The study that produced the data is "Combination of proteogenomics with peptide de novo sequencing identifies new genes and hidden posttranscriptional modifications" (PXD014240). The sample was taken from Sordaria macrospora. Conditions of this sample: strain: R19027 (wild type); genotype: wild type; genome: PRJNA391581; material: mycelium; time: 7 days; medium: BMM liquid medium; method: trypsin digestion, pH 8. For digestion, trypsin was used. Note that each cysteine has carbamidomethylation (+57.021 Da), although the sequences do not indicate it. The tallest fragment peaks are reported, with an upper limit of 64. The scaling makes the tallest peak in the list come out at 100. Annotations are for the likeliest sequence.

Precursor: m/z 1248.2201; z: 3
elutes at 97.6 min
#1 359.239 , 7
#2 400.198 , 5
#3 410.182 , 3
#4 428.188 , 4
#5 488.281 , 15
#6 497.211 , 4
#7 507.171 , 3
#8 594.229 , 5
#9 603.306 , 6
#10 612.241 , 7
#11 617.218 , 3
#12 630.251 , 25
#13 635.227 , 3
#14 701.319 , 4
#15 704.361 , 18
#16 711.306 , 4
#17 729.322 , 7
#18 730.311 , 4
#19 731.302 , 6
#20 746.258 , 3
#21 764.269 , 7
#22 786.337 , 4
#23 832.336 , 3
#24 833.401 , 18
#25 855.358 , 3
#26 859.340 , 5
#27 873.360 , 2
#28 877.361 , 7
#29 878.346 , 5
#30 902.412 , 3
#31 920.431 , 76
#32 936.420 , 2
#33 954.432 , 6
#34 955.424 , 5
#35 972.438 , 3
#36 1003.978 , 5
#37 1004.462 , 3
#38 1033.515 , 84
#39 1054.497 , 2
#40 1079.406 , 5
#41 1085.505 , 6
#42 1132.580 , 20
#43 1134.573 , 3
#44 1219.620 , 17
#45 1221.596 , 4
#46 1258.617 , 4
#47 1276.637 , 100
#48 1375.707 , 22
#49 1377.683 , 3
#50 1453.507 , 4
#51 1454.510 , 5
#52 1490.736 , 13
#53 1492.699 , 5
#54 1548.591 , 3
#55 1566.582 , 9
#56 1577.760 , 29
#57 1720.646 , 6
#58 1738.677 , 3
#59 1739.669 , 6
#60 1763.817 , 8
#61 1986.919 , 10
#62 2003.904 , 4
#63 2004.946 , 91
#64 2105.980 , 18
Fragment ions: 359.239 y3 | 428.188 int(PGSW) | 488.281 y4 | 507.171 int(EDFD) | 603.306 y5 | 617.218 b6-H2O | 630.251 int(PGSWSD) | 635.227 b6 | 704.361 y6 | 746.258 b7-H2O | 764.269 b7 | 833.401 y7 | 859.340 b8-H2O | 877.361 b8 | 902.412 y8-H2O | 920.431 y8 | 1033.515 y9 | 1079.406 b10 | 1132.580 y10 | 1219.620 y11 | 1258.617 y12-H2O | 1276.637 y12 | 1375.707 y13 | 1453.507 b14 | 1454.510 b14+i | 1490.736 y14 | 1548.591 b15-H2O | 1566.582 b15 | 1577.760 y15 | 1738.677 b17 | 1763.817 y16 | 1986.919 y19-H2O | 2004.946 y19 | 2105.980 y20
Suggested sequence: AGEDFDELSDSDDGIATPGSWSDVGSVISETDEIAR [very high]
Modifications: none
Chemical formula: C156H236N40O67
Calculated monoisotopic mass: 3741.6289 Da
Intensity explained: 83%
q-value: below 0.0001
Protein match: Uncharacterized protein (SMACR_00857, A0A8S9A687)
Protein positions: 389-424
Residues the ladder does not order: A1-D6, S9-D10, S11-G14, P18-S20, I34-R36